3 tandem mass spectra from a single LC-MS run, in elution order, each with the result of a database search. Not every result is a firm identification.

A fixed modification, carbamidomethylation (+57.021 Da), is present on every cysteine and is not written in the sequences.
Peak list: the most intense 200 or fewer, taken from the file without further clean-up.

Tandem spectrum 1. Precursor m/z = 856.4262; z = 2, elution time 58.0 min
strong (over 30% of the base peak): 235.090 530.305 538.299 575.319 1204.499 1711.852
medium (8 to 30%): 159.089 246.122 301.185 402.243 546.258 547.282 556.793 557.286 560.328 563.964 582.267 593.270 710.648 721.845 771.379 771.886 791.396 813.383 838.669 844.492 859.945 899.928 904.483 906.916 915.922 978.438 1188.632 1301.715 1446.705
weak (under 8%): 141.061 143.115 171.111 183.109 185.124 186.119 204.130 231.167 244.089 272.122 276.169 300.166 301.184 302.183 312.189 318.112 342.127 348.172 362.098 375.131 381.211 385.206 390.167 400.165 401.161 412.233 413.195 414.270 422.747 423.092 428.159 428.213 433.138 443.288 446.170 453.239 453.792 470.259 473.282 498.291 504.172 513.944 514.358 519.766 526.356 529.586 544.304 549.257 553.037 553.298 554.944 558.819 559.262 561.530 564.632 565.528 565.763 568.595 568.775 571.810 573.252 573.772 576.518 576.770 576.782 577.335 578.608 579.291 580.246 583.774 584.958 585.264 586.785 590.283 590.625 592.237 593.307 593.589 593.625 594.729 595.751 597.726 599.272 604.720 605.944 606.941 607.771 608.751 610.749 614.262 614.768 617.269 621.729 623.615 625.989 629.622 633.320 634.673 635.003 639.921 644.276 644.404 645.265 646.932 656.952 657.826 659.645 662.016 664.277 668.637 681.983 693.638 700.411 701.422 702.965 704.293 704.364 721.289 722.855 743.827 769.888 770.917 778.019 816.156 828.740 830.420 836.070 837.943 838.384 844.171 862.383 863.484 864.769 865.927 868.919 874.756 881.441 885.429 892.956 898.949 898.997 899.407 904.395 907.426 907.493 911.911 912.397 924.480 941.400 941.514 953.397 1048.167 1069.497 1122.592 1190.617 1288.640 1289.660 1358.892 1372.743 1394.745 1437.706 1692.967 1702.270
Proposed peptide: AVVEAIDEYGIGAGAVR with a sodium ion in place of a proton (+21.982 Da); the site is not settled
Confidence: weak, 40%
Alternatives: none found
Precursor neutral mass: 1710.838 Da
What each peak is: 530.305 = y6 | 1711.852 = p | 771.379 = y15^2 | 771.886 = y15^2 isotope | 402.243 = y4 | 721.845 = y14^2 | 143.115 = a2 | 700.411 = y8 | 473.282 = y5 | 171.111 = b2 | 381.211 = b4-18 | 863.484 = y9 | 470.259 = b5 | 1069.497 = b10

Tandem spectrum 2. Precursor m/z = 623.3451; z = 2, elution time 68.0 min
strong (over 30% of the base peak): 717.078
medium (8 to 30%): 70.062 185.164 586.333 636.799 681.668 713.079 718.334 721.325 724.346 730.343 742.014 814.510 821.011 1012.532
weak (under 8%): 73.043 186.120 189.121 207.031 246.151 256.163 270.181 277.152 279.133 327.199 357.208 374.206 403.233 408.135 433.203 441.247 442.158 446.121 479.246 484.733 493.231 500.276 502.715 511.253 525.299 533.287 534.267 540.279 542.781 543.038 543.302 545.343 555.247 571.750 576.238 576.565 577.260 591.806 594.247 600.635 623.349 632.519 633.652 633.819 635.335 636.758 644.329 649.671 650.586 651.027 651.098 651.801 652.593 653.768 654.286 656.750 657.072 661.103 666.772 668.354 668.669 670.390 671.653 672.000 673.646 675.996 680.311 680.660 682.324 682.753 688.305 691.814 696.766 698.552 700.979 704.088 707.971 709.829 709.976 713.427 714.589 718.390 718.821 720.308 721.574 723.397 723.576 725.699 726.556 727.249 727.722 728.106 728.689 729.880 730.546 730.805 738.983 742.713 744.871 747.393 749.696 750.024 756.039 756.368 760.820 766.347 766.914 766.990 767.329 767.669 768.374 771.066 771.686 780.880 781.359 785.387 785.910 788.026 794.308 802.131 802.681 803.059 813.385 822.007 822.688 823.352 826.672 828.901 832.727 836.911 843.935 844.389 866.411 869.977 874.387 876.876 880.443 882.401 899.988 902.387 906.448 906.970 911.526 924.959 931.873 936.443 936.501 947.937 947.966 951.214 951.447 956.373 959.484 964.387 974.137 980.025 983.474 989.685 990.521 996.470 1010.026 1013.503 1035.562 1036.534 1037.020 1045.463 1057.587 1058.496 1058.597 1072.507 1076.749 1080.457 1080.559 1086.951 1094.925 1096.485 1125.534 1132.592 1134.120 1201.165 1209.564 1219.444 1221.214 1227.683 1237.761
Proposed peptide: unassigned
Precursor neutral mass: 1244.676 Da

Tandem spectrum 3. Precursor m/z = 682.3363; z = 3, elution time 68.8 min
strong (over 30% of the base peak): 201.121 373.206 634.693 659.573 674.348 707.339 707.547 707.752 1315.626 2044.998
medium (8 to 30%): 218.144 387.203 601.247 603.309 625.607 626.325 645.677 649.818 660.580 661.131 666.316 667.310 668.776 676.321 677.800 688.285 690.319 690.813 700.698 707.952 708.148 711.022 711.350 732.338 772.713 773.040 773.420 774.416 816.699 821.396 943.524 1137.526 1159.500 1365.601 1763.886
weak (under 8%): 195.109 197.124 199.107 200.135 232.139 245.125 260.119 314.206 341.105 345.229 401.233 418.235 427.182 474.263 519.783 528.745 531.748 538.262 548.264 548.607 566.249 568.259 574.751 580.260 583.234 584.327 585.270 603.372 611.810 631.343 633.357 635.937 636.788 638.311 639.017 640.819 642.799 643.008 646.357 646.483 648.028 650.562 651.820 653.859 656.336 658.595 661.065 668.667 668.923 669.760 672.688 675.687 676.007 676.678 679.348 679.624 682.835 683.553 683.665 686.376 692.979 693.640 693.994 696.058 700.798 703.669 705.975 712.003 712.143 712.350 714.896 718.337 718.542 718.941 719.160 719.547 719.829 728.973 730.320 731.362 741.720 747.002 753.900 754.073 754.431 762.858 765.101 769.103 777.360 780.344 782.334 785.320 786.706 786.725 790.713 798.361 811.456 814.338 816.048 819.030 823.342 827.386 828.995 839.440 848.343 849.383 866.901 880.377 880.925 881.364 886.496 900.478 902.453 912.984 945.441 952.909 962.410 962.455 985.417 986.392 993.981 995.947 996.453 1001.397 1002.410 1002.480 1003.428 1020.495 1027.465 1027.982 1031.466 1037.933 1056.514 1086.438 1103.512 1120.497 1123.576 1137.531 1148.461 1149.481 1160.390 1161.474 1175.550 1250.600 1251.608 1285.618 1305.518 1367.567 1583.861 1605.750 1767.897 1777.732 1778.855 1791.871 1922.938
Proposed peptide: YGGPGYDAVTVGIVAEEIGR and a sodium ion in place of a proton (+21.982 Da), position not fixed by the fragments
Confidence: weak, 40%
Alternatives: none found
Precursor neutral mass: 2043.987 Da
What each peak is: 2044.998 = p | 674.348 = y6 | 603.309 = y5 | 943.524 = y9 | 773.420 = y7 | 676.321 = p-18^3 | 1159.500 = b12 | 774.416 = y7 isotope | 656.336 = y6-18 | 232.139 = y2 | 474.263 = y4 | 1003.428 = b10 | 345.229 = y3 | 985.417 = b10-18 | 1767.897 = y17 | 886.496 = y8

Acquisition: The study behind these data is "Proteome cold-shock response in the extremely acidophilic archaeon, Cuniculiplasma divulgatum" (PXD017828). The sample is from Cuniculiplasma divulgatum. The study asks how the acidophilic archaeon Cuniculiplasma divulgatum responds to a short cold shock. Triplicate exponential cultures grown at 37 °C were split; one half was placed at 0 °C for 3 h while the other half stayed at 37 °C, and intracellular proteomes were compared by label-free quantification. Cells bead-beaten in ammonium bicarbonate with protease inhibitors; RapiGest denaturation, DTT/iodoacetamide, overnight trypsin digestion; glycophosphorylase B standard spiked; nanoACQUITY UPLC with SYNAPT G2-Si label-free quantification. Experimental condition: strain: S5 (JCM 30642T); material: cells; medium: modified DSMZ medium 88. The digestion used trypsin.